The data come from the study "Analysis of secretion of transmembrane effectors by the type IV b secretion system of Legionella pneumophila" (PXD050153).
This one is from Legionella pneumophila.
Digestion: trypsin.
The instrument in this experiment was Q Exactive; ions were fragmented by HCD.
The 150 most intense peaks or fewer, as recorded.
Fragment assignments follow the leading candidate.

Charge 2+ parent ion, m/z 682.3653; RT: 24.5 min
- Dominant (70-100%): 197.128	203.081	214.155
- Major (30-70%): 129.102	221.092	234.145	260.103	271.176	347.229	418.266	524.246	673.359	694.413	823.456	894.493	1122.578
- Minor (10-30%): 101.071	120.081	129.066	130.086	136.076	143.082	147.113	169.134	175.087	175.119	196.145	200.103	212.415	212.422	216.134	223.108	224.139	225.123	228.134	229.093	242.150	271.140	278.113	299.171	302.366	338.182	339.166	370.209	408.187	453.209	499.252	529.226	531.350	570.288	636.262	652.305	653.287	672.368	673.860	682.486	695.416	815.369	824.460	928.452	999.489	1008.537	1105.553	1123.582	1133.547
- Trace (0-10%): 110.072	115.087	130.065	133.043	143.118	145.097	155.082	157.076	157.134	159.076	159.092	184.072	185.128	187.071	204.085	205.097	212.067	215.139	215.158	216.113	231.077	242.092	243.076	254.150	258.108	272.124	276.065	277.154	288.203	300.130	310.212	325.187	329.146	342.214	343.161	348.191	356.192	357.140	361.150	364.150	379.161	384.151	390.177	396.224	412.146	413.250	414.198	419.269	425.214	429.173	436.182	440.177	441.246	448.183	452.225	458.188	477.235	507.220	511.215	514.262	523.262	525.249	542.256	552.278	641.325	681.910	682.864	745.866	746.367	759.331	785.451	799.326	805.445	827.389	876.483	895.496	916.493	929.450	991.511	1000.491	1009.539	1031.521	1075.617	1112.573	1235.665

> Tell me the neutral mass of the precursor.
1362.716 Da [(m/z − 1.00728) × 2].

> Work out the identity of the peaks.
  147.113 y1
  234.145 y2
  347.229 y3
  418.266 y4
  531.350 y5
  694.413 y6
  823.456 y7
  894.493 y8
  1008.537 y9
  1122.578 y10
  1235.665 y11
  242.150 b2
  356.192 b3
  129.102 y1-H2O
  130.086 y1-NH3
  216.134 y2-H2O
  805.445 y7-H2O
  876.483 y8-H2O
  991.511 y9-NH3
  1105.553 y10-NH3
  224.139 b2-H2O
  225.123 b2-NH3
  338.182 b3-H2O
  339.166 b3-NH3
  452.225 b4-H2O
  453.209 b4-NH3
  523.262 b5-H2O
  524.246 b5-NH3
  652.305 b6-H2O
  653.287 b6-NH3
  815.369 b7-H2O
  928.452 b8-H2O
  999.489 b9-H2O
  1112.573 b10-H2O
  101.071 a1
  214.155 a2
  673.359 p-H2O++
  157.134 IA-CO internal
  185.128 IA internal
  228.134 IN internal
  229.093 NN internal
  277.154 YI internal
  300.130 NNA internal
  348.191 YIA internal
  364.150 AEY internal
  429.173 NNAE internal
  477.235 AEYI internal
  136.076 Y immonium
  215.158 a2 isotope
  419.269 y4 isotope
  525.249 b5-NH3 isotope
  673.860 p-H2O++ isotope
  695.416 y6 isotope
  824.460 y7 isotope
  895.496 y8 isotope
  929.450 b8-H2O isotope
  1000.491 b9-H2O isotope
  1009.539 y9 isotope
  1123.582 y10 isotope

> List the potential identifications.
QINNAEYIALSK (confidence 99%)

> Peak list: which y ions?
y1, y2, y3, y4, y5, y6, y7, y8, y9, y10 and y11.

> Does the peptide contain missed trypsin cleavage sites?
Count: 0.

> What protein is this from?
Uncharacterized protein (C3928_11255, A0A2S6EWX2), residues 308 to 319 (not unique: other genes encoding it, 4).